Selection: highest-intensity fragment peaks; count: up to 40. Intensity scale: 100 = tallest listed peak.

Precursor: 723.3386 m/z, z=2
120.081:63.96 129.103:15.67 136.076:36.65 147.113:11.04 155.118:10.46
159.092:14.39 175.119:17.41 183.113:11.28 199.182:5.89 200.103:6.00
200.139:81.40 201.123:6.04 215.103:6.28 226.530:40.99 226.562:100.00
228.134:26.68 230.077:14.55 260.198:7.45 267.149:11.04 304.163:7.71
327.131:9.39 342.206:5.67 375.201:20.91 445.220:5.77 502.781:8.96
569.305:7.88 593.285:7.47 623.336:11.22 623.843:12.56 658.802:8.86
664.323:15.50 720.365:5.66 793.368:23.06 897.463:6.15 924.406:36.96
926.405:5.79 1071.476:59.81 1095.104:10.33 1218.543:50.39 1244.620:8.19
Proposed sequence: NLFFMEAMWTR
Match probability: 0.99
Also possible: none close
Mods: none | Molecular formula: C67H96N16O16S2 | Mass error: -0.4 ppm | Explained intensity: 52% | Backbone bonds with an ion: 7 of 10 | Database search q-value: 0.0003 | Measured neutral mass: 1444.663 Da | Order not shown by the fragments: N1-L2, M8-T10
Fragment annotation:
120.081:63.96(imm(F)) 129.103:15.67(?) 136.076:36.65(?) 147.113:11.04(?) 155.118:10.46(?)
159.092:14.39(imm(W)) 175.119:17.41(y1) 183.113:11.28(?) 199.182:5.89(?) 200.103:6.00(?)
200.139:81.40(a2) 201.123:6.04(?) 215.103:6.28(?) 226.530:40.99(?) 226.562:100.00(?)
228.134:26.68(b2) 230.077:14.55(?) 260.198:7.45(?) 267.149:11.04(?) 304.163:7.71(?)
327.131:9.39(?) 342.206:5.67(?) 375.201:20.91(b3) 445.220:5.77(y3-NH3) 502.781:8.96(?)
569.305:7.88(?) 593.285:7.47(y4) 623.336:11.22(?) 623.843:12.56(?) 658.802:8.86(?)
664.323:15.50(y5) 720.365:5.66(?) 793.368:23.06(y6) 897.463:6.15(?) 924.406:36.96(y7)
926.405:5.79(?) 1071.476:59.81(y8) 1095.104:10.33(?) 1218.543:50.39(y9) 1244.620:8.19(?)

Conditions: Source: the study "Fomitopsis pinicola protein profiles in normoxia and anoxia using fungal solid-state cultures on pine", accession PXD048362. The sample was prepared from Fomitopsis pinicola. Protease for the digest: trypsin. Recorded on Orbitrap Exploris 480.